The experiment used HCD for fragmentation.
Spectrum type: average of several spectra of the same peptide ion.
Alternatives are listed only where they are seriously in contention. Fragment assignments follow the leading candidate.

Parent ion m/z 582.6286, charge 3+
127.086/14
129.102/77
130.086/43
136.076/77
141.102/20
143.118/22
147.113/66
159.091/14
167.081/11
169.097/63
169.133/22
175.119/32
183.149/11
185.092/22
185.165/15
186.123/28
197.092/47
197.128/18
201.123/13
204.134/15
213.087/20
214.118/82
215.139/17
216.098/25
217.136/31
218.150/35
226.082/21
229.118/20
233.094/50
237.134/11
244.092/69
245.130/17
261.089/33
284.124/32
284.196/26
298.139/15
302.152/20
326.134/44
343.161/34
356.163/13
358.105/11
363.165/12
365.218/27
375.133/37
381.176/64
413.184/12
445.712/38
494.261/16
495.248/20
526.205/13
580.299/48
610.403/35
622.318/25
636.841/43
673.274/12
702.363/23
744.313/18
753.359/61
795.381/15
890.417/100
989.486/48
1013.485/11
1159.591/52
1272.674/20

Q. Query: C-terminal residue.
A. That is lysine (K).

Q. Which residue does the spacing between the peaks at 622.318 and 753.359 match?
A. Between the peaks lies a gap of 131.041, matching methionine (M), for which the residue mass is 131.040.

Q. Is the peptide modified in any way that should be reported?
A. No modifications to list.

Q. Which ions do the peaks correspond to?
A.
129.102 y1-H2O+
130.086 y1-NH3+
147.113 y1+
186.123 a2+
197.092 b2-NH3+
201.123 y2-NH3+
214.118 b2+
216.098 int. NE-CO
217.136 int. ML-CO
218.150 y2+
226.082 int. NE-H2O
233.094 int. EM-CO
237.134 int. VH
244.092 int. NE
245.130 int. ML
261.089 int. EM
284.196 int. LGL
302.152 int. MLG
326.134 b3-NH3+
343.161 b3+
365.218 y3+
375.133 int. NEM
445.712 y7++
494.261 y4+
495.248 y8++
526.205 int. HMQE
580.299 y10++
622.318 y5+
636.841 y11++
702.363 y12++
753.359 y6+
890.417 y7+
989.486 y8+
1159.591 y10+
1272.674 y11+

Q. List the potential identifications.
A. VNEMLGLVHMQEFAK
Estimated confidence: almost certain

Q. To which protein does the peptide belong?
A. Putrescine transport ATP-binding protein PotG (potG, P31134), residues 130 to 144.

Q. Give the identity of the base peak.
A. The ion y7+ gives the peak at m/z 890.417; it corresponds to the last 7 residues (HMQEFAK), charge 1+.

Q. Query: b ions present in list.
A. b2 and b3.